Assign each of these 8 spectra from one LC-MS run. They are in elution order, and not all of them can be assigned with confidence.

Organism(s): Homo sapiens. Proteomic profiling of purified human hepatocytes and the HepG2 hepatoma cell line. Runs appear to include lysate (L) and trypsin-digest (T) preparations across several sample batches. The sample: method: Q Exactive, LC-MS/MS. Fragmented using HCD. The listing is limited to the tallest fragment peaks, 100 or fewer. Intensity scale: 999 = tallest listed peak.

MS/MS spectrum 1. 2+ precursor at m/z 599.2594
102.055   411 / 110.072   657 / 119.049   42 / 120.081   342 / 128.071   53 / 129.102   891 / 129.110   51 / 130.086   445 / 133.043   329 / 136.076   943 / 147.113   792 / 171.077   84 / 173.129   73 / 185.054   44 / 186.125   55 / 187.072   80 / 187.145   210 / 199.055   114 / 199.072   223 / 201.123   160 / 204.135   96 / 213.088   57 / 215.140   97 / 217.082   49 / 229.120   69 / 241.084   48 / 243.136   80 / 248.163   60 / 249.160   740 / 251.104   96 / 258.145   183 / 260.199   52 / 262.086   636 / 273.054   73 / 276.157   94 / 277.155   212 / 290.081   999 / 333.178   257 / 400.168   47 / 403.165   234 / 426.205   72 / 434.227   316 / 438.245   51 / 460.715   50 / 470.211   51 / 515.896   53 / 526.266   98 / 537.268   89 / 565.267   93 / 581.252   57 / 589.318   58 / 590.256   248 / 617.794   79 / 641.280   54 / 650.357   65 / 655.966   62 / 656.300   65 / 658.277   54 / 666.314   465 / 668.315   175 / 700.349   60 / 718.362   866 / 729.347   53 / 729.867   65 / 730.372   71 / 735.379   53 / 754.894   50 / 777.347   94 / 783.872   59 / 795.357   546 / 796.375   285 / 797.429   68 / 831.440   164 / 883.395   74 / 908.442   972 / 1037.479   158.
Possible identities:
  C(cam)ELETMTGEK [confident, 99%]
Monoisotopic mass: 1196.5053 Da
Peak annotations:
102.055	E immonium
129.102	y1-18
130.086	y1-17
133.043	a1
147.113	y1
187.072	int(GE)
215.140	int(EL-28)
243.136	int(EL)
258.145	y2-18
262.086	a2
276.157	y2
290.081	b2
333.178	y3
403.165	b3
434.227	y4
565.267	y5
590.256	parent-18^2
666.314	y6
777.347	y7-18
795.357	y7
908.442	y8
1037.479	y9

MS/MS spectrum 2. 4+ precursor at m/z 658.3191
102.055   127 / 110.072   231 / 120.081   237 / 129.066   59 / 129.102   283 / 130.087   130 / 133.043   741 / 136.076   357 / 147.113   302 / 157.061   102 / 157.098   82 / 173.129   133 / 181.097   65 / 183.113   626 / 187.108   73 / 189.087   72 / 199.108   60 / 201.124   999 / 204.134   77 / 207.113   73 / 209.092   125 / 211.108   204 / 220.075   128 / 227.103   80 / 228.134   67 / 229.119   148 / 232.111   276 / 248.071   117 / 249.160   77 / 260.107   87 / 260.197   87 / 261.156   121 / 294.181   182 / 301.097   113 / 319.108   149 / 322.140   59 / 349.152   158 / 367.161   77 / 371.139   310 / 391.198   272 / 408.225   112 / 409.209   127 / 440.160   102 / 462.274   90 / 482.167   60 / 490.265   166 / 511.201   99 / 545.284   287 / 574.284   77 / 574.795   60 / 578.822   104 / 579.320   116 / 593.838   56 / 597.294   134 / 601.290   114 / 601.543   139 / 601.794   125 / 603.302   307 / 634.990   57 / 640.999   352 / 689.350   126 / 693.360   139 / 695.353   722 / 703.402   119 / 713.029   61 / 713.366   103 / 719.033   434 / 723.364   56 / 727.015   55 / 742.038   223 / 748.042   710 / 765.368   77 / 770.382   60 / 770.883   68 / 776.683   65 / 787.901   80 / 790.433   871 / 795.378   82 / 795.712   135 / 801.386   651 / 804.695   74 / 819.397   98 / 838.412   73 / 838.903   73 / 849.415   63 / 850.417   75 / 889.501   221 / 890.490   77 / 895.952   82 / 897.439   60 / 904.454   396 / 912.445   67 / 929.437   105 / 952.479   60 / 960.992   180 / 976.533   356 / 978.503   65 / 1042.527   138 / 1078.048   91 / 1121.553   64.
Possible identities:
  EVC(cam)SAYLGLHDNDRRLADHFGGK [confident, 99%]
Monoisotopic mass: 2629.2456 Da
Peak annotations:
102.055	a1
110.072	H immonium
120.081	F immonium
129.102	y1-18
130.087	y1-17
133.043	C(cam) immonium
136.076	Y immonium
147.113	y1
187.108	y2-17
201.124	a2
204.134	y2
211.108	b2-18
220.075	int(C(cam)S-28)
229.119	b2
232.111	int(VC(cam)-28)
248.071	int(C(cam)S)
260.107	int(VC(cam))
261.156	y3
301.097	int(C(cam)SA-18)
319.108	int(C(cam)SA)
322.140	int(SAY)
371.139	b3-18
391.198	y4-17
408.225	y4
482.167	int(HDND)
545.284	y5
578.822	y10^2
579.320	y10^2+i
601.290	y21^4
601.543	y21^4+i
601.794	y21^4+2i
603.302	y16^3
640.999	y17^3
693.360	y12^2
695.353	y18^3
719.033	y19^3
748.042	y20^3
801.386	y21^3
819.397	y14^2
904.454	y16^2
952.479	y17-17^2
960.992	y17^2
1042.527	y18^2
1078.048	y19^2
1121.553	y20^2

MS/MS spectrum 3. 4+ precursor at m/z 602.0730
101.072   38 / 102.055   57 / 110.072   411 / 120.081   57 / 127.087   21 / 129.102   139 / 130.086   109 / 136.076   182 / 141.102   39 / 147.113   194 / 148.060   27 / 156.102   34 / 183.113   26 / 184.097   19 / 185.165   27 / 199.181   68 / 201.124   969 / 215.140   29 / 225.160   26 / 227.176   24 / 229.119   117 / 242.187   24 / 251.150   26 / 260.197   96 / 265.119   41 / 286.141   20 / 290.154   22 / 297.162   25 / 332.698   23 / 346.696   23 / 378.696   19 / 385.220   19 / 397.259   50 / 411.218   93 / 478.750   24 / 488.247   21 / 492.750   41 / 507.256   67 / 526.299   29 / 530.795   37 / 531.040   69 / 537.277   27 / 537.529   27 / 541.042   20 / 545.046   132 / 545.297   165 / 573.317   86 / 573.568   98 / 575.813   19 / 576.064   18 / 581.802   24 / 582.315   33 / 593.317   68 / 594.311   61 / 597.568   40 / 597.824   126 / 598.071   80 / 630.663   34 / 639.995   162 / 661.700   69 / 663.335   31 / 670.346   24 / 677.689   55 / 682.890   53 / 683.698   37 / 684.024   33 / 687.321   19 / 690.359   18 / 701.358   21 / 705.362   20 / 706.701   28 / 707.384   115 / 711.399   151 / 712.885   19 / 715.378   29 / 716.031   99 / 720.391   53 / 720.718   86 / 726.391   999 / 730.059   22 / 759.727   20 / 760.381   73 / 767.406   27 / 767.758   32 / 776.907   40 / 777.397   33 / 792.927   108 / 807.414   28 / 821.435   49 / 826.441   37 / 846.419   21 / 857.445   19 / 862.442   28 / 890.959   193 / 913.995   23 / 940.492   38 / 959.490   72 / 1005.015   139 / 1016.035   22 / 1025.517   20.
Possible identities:
  DIGHRLEYGGLGREVQVEHIK [confident, 99%]
Monoisotopic mass: 2404.2611 Da
Peak annotations:
101.072	Q immonium
102.055	E immonium
110.072	H immonium
129.102	y1-18
130.086	y1-17
136.076	Y immonium
147.113	y1
201.124	a2
229.119	b2
242.187	y2-18
251.150	int(HI)
260.197	y2
286.141	b3
290.154	b5^2
346.696	b6^2
385.220	int(REV)
397.259	y3
411.218	b7^2
492.750	b8^2
526.299	y4
545.046	y19^4
545.297	y19^4+i
573.317	y20^4
573.568	y20^4+i
594.311	b16^3
597.568	parent-18^4
661.700	y17^3
670.346	b18^3
682.890	y12^2
707.384	y18^3
711.399	y13^2
716.031	b19^3
726.391	y19^3
777.397	b14^2
792.927	y14^2
821.435	b7
857.445	y15^2
890.959	b16^2
913.995	y16^2
940.492	b17^2
1005.015	b18^2

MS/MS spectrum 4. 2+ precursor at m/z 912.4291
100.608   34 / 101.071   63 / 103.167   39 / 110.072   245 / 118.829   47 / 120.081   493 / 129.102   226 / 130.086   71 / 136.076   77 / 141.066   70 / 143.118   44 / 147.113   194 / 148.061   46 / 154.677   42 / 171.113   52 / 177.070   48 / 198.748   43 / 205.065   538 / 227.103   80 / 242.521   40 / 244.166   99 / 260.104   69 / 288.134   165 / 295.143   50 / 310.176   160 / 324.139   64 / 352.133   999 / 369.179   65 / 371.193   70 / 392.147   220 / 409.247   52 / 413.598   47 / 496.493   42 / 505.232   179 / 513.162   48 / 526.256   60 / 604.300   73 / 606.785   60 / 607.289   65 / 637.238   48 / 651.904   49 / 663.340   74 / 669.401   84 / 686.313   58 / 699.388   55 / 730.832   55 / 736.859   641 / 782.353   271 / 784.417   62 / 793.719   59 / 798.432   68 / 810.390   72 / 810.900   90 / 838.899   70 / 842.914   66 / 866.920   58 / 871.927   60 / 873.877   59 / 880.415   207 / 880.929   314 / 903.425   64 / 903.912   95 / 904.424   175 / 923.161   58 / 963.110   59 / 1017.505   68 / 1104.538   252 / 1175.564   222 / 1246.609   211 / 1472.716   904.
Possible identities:
  M(ox)GFPEAASSFRTHQIE [fairly confident, 90%]
Monoisotopic mass: 1822.8308 Da
Peak annotations:
101.071	Q immonium
110.072	H immonium
120.081	F immonium
141.066	b2-64
148.061	y1
177.070	a2
205.065	b2
227.103	int(PE)
288.134	b3-64
324.139	a3
352.133	b3
369.179	int(PEAA)
371.193	y3-18
526.256	y4
736.859	y13^2
782.353	b14^2
810.390	y14^2
838.899	b15^2
903.425	parent-18^2
903.912	parent-17^2
1017.505	y8
1104.538	y9
1175.564	y10
1246.609	y11
1472.716	y13

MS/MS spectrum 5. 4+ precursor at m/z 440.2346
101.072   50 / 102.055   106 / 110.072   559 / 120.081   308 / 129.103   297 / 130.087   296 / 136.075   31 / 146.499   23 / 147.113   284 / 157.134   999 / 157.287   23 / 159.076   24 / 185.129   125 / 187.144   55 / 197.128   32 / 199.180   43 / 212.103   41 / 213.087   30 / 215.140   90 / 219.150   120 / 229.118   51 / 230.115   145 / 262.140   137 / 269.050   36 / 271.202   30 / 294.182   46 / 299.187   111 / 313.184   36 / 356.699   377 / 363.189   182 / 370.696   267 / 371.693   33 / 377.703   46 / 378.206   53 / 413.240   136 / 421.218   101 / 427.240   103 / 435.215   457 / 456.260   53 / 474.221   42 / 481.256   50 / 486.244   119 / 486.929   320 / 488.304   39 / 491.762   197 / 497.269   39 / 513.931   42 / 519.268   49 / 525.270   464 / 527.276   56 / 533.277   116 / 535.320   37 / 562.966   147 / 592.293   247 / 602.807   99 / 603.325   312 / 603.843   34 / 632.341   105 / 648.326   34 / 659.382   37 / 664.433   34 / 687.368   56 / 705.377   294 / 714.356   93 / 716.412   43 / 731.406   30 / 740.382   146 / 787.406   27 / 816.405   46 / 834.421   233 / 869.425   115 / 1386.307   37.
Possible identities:
  AIDARIFHELTQTDK [confident, 99%]
Monoisotopic mass: 1756.9108 Da
Peak annotations:
101.072	Q immonium
102.055	E immonium
110.072	H immonium
120.081	F immonium
129.103	y1-18
130.087	y1-17
147.113	y1
157.134	a2
185.129	b2
187.144	int(LT-28)
197.128	int(LT-18)
212.103	int(TQ-18)
215.140	int(LT)
229.118	int(ID)
230.115	int(TQ)
262.140	y2
363.189	y3
456.260	int(IDAR)
474.221	y4-17
486.244	y8^2
486.929	y12^3
525.270	y13^3
527.276	b9^2
562.966	y14^3
592.293	y5
687.368	y6-18
705.377	y6
740.382	b13-17^2
787.406	y13^2
816.405	y7-18
834.421	y7

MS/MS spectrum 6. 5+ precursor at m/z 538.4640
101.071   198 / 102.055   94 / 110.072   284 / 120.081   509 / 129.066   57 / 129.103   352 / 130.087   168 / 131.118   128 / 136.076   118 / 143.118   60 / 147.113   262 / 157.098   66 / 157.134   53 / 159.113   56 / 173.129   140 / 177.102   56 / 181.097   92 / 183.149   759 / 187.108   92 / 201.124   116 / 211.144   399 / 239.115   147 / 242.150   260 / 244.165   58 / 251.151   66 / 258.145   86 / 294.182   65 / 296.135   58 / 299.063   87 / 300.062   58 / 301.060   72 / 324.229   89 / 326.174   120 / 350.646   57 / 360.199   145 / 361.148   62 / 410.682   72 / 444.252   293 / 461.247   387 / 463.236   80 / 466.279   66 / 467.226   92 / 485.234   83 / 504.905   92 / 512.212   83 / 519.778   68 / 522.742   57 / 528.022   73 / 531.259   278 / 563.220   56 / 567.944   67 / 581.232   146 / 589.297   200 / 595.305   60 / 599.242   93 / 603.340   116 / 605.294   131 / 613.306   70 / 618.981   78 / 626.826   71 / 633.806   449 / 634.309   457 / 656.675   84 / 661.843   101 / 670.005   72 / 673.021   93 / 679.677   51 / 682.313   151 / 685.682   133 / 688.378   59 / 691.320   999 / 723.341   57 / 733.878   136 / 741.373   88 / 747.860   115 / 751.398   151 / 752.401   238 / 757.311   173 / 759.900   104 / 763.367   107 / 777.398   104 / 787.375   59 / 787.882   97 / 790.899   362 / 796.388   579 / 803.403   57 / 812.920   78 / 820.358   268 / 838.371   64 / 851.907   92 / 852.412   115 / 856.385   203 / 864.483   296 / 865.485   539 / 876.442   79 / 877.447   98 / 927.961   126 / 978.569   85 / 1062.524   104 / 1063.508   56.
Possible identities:
  THGESSTGVLQPLDGFGELC(cam)HRYK [confident, 99%]
Monoisotopic mass: 2687.2762 Da
Peak annotations:
101.071	Q immonium
102.055	E immonium
110.072	H immonium
120.081	F immonium
129.103	y1-18
130.087	y1-17
136.076	Y immonium
147.113	y1
239.115	b2
258.145	int(TGV)
296.135	b3
326.174	int(PLD)
350.646	b7^2
466.279	y3
485.234	b10^2
512.212	b5
531.259	y13^3
581.232	b6-18
599.242	b6
603.340	y4
605.294	y9^2
633.806	y10^2
634.309	y10^2+i
682.313	y11-18^2
691.320	y11^2
747.860	y12^2
757.311	b8
763.367	y5
787.375	y13-18^2
787.882	y13-17^2
796.388	y13^2
838.371	b9-18
851.907	y14-17^2
852.412	y14-17^2+i
856.385	b9
876.442	y6
1062.524	y8
Another precursor seems to contribute: VSITEAMHRNLVDNITGQR/4 at m/z 539.28, with b2 187.108, y3 360.199, y4 461.247, y6 688.378, y7 803.403

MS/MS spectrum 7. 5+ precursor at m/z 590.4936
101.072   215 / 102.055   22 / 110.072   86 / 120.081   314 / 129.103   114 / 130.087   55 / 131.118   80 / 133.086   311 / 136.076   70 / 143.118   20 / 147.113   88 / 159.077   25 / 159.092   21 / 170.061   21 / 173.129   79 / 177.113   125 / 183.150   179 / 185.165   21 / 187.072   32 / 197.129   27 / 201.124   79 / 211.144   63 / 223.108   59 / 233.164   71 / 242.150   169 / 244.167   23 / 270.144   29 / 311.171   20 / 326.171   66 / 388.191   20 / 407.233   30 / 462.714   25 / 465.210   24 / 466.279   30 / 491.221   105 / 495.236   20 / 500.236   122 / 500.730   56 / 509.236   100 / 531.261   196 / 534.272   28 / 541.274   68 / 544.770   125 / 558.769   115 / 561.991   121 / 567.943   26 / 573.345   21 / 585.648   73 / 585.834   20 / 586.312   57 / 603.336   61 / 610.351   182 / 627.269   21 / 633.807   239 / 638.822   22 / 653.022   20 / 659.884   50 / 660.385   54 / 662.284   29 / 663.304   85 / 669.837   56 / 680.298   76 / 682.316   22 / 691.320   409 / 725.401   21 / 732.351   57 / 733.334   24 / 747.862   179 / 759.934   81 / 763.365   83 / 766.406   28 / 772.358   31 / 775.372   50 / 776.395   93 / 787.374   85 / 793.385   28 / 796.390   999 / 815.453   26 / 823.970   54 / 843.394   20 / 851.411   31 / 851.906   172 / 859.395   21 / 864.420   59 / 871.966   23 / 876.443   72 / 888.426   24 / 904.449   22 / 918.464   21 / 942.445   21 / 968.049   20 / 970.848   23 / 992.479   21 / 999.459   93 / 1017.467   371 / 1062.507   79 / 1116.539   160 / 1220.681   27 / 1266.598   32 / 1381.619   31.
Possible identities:
  FLTHGESSTGVLQPLDGFGELC(cam)HRYK [confident, 99%]
Monoisotopic mass: 2947.4287 Da
Peak annotations:
101.072	Q immonium
102.055	E immonium
110.072	H immonium
120.081	F immonium
129.103	y1-18
130.087	y1-17
136.076	Y immonium
147.113	y1
159.077	int(TG)
183.150	int(PL-28)
187.072	int(GE)
211.144	int(PL)
233.164	a2
242.150	int(LQ)
326.171	int(PLD)
466.279	y3
500.236	b10-18^2
509.236	b10^2
531.261	y13^3
558.769	b11^2
586.312	y4-17
603.336	y4
633.807	y10^2
682.316	y11-18^2
691.320	y11^2
747.862	y12^2
763.365	y5
772.358	b7
787.374	y13-18^2
796.390	y13^2
851.411	y14-18^2
851.906	y14-17^2
859.395	b8
876.443	y6
942.445	b9-18
999.459	b10-18
1017.467	b10
1062.507	y8
1116.539	b11
1266.598	y10
1381.619	y11

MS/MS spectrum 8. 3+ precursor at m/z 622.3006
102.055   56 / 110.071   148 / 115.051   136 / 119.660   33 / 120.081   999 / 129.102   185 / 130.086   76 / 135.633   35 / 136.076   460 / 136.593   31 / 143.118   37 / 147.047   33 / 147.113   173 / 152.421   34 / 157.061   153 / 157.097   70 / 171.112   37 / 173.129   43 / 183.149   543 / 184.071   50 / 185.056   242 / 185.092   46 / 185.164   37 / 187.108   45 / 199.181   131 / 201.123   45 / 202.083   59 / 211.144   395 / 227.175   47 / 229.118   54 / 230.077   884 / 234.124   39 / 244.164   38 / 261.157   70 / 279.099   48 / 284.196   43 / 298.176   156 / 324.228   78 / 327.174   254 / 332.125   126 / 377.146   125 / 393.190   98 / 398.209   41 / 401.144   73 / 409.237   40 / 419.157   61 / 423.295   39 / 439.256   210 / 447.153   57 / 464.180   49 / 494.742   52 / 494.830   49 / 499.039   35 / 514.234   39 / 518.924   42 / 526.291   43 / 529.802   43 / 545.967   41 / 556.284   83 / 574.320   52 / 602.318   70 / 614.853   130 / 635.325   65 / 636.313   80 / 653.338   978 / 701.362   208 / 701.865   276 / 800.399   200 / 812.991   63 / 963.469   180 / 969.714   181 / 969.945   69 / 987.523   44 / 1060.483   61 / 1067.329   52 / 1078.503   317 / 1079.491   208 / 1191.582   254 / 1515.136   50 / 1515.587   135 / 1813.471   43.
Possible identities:
  NN(deam)FSPIIDYFPGTHNK [leaning, 75%]
  N(deam)NFSPIIDYFPGTHNK [doubtful, 20%]
Peak annotations for the first candidate:
110.071	H immonium
120.081	F immonium
129.102	y1-18
130.086	y1-17
136.076	Y immonium
147.113	y1
157.097	int(SP-28)
183.149	int(PI-28)
185.092	int(SP)
199.181	int(II-28)
201.123	int(ID-28)
202.083	a2
211.144	int(PI)
227.175	int(II)
229.118	int(ID)
230.077	b2
261.157	y2
279.099	int(DY)
298.176	int(SPI)
324.228	int(PII)
327.174	y6^2
377.146	b3
393.190	int(PGTH)
439.256	int(PIID)
447.153	b4-17
464.180	b4
556.284	y5
602.318	int(PIIDY)
635.325	y6-18
636.313	y6-17
653.338	y6
701.362	y12^2
701.865	y12^2+i
800.399	y7
963.469	y8
1060.483	y9-18
1078.503	y9
1191.582	y10